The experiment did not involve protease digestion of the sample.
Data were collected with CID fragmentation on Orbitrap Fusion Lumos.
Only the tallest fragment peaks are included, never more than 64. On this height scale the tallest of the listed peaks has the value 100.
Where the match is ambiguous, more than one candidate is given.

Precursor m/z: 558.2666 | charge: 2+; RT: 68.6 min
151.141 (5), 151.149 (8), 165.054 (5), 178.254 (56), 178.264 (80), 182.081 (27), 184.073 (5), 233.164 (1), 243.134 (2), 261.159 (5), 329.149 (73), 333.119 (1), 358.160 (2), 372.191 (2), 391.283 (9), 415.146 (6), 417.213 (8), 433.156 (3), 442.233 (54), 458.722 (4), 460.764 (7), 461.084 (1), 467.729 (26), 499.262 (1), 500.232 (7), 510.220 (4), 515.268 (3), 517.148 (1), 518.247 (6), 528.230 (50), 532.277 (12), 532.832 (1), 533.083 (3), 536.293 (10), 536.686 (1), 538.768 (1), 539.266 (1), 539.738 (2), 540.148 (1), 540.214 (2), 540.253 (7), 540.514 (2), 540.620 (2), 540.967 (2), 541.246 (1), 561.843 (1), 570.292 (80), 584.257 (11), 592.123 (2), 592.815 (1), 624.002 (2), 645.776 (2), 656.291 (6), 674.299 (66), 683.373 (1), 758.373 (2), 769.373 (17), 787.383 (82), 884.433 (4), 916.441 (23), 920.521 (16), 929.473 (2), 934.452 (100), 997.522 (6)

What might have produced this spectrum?
ETSDIQIFY
Est. probability: 99%
Also possible: none close

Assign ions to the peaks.
182.081 y1 +Y, 329.149 y2 +F, 442.233 y3 +I, 570.292 y4 +Q, 683.373 y5 +I, 433.156 b4, 674.299 b6 +IQ, 787.383 b7 +I, 934.452 b8 +F, 415.146 b4-H2O, 528.230 b5-H2O, 656.291 b6-H2O, 769.373 b7-H2O, 916.441 b8-H2O, 233.164 internal-IF-CO, 261.159 internal-IF